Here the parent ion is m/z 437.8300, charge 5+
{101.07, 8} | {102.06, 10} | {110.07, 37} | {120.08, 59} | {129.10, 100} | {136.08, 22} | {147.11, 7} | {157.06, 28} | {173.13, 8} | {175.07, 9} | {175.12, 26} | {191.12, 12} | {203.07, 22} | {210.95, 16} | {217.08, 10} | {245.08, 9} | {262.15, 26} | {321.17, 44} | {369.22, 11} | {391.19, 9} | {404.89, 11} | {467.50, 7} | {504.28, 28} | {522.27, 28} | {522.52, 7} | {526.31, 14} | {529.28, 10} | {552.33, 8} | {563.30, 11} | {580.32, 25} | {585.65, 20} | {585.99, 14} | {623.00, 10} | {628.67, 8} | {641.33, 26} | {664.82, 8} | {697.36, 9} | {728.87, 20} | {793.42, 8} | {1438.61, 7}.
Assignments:
175.12	y1
262.15	y2
391.19	y3
504.28	y4
641.33	y5
321.17	y5 2+
664.82	y11 2+
728.87	y12 2+
585.65	y15 3+
628.67	y16 3+
102.06	imm E
110.07	imm H
Leading candidate: VSDEAVKKDSELDKHLESR
Confidence: almost certain
Modified residues: none; Chemical formula: C91H153N27O35; Calculated mass: 2184.1022 Da; Backbone bonds with an ion: 9 of 18; Residues the ladder does not order: V1-D3, A5-K7, D9-K14

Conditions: Material from Homo sapiens was analysed. Protease for the digest: trypsin. The fragments were produced by HCD.